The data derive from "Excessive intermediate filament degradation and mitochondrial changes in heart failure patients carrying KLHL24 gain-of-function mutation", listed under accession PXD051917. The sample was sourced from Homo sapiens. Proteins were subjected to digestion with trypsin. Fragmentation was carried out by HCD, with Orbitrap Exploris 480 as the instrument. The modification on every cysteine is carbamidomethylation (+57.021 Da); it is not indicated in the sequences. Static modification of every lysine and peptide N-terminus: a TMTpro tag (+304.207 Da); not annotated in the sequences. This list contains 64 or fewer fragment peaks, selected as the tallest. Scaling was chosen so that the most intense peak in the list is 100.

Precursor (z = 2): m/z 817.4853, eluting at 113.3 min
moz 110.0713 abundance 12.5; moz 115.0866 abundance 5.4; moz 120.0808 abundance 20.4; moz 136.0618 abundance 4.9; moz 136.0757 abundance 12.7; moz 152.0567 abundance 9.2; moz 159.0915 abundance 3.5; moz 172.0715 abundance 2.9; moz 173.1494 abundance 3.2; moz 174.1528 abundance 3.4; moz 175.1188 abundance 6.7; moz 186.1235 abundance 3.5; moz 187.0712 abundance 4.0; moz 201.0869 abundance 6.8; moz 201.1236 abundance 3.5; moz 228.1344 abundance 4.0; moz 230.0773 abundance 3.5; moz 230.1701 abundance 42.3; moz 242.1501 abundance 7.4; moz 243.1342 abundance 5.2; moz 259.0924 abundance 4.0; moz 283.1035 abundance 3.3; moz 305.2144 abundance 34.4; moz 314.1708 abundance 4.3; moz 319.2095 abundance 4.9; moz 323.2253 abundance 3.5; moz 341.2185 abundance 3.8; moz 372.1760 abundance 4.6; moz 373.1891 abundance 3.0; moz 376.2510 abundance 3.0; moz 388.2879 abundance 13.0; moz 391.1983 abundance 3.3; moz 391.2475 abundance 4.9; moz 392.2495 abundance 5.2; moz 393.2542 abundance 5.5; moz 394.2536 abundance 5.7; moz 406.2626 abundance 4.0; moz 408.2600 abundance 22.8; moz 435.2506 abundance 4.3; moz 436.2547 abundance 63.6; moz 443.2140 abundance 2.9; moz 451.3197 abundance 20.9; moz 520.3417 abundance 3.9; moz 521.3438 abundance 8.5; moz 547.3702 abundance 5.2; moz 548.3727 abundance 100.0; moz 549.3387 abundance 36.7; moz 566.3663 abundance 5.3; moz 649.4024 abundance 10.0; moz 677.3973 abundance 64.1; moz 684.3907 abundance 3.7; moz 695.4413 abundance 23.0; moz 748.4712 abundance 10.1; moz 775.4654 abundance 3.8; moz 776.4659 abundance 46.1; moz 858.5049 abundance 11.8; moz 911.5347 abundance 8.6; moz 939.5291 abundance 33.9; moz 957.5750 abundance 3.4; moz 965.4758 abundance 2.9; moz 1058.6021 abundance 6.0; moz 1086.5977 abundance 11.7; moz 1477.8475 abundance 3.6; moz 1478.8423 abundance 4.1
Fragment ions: imm(F) (120.0808); imm(Y) (136.0757); internal-QV (228.1344); internal-IQ (242.1501); whole tag (305.2144); internal-IQV (341.2185); internal-QVY (391.1983); a1+ (408.2600); b1+ (436.2547); y1+ (451.3197); a2+ (521.3438); y2+ (548.3727); b2+ (549.3387); a3+ (649.4024); b3+ (677.3973); y3+ (695.4413); a4+ (748.4712); b4+ (776.4659); y4+ (858.5049); a5+ (911.5347); b5+ (939.5291); y5+ (957.5750); a6+ (1058.6021); b6+ (1086.5977)
Proposed peptide: MIQVYFPK (high, 99%)
Calculated monoisotopic mass: 1632.9559 Da
Explained intensity: 71%
Bond coverage: 7 of 7
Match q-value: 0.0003
From protein: Small ribosomal subunit protein mS22 (MRPS22, P82650)
Observed mass: 1632.956 Da